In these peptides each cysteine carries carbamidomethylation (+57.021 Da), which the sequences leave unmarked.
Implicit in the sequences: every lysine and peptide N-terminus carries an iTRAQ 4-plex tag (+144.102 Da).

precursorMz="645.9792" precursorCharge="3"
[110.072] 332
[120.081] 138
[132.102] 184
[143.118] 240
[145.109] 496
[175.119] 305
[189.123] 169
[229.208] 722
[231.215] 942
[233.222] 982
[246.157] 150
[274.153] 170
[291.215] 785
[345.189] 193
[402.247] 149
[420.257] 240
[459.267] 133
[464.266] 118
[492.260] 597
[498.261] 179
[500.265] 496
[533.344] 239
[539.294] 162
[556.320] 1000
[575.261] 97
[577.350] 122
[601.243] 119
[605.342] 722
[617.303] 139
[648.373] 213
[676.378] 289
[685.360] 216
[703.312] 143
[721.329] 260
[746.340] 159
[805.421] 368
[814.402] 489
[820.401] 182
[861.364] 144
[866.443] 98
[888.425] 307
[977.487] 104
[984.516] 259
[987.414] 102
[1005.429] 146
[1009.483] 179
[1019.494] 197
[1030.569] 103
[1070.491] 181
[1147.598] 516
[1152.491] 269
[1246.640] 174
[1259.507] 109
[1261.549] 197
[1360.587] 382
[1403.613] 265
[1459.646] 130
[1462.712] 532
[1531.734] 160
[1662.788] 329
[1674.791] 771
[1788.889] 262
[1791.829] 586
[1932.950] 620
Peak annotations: 291.215 (y1), 420.257 (y2), 533.344 (y3), 648.373 (y4), 866.443 (y6), 1531.734 (y12), 1662.788 (y13), 274.153 (b1), 721.329 (b5), 820.401 (b6), 1070.491 (b8), 1403.613 (b11), 402.247 (y2-H2O), 575.261 (b4-H2O), 703.312 (b5-H2O), 246.157 (a1), 145.109 (cleaved tag)
Peptide: EMSTQVLDSMDIEK plus a sodium ion in place of a proton (+21.982 Da), site not determined - very likely
Protein match: Elongation factor 4 (lepA, Q5F9P9); Location: 35-48; Measured neutral mass: 1934.916 Da

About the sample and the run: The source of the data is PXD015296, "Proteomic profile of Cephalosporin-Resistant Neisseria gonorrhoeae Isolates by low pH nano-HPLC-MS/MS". The analysed material came from Neisseria gonorrhoeae. Cells grown 20 h on GC agar, lysed in urea/SDS with sonication, reduced, alkylated, acetone-precipitated, trypsin-digested, iTRAQ 4plex labelled and pooled; high-pH RP fractionation into 12 fractions; nano-LC C18 on Q Exactive. The sample was digested using trypsin. Instrument: Q Exactive.